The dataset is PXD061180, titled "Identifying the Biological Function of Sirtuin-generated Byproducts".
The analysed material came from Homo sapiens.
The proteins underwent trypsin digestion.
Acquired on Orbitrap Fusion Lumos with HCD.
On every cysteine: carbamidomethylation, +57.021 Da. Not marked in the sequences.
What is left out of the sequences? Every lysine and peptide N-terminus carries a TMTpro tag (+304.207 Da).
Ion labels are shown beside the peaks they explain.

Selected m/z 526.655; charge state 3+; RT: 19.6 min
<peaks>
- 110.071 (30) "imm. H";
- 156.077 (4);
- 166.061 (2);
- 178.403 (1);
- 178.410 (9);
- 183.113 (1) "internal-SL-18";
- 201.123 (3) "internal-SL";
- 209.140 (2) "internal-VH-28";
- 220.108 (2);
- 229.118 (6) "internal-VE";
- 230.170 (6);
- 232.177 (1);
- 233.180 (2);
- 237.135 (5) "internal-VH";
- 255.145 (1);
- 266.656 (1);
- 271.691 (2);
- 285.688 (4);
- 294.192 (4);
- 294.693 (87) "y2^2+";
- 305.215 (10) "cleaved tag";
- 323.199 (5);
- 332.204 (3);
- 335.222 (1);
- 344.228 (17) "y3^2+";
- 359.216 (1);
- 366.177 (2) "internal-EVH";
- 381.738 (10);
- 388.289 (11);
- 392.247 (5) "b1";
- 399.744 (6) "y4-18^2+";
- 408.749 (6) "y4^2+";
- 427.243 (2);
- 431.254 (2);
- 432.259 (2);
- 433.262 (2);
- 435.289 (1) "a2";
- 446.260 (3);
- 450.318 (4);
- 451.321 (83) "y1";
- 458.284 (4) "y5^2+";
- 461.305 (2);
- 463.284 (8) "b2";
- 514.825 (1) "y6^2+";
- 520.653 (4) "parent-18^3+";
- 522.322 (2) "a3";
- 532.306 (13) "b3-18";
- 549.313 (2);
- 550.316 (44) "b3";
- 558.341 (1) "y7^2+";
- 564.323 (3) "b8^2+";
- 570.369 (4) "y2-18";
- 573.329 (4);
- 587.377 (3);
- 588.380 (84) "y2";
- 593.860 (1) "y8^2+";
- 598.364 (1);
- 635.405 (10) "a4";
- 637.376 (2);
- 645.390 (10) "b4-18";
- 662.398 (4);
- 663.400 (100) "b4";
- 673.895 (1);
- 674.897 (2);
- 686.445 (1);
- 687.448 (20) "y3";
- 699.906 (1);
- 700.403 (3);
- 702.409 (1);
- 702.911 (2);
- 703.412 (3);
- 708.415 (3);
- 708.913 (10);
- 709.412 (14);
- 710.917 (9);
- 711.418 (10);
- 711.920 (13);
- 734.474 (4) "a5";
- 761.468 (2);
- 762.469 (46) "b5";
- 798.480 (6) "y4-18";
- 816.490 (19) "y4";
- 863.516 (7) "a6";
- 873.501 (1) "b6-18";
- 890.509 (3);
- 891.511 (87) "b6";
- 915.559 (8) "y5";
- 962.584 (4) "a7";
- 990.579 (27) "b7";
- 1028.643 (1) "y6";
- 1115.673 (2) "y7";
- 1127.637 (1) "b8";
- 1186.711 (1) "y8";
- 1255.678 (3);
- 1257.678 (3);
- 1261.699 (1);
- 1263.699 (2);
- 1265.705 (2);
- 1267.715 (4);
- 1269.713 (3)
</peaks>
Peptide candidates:
- SASLVEVHK, secure
Formula: C58[13C]14H122N14[15N]4O20 | Backbone bonds with an ion: 8 of 8 | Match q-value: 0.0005 | Species: Homo sapiens | Measured neutral mass: 1576.943 Da | Cleavage: one end was not made by the enzyme | Residues the ladder does not order: none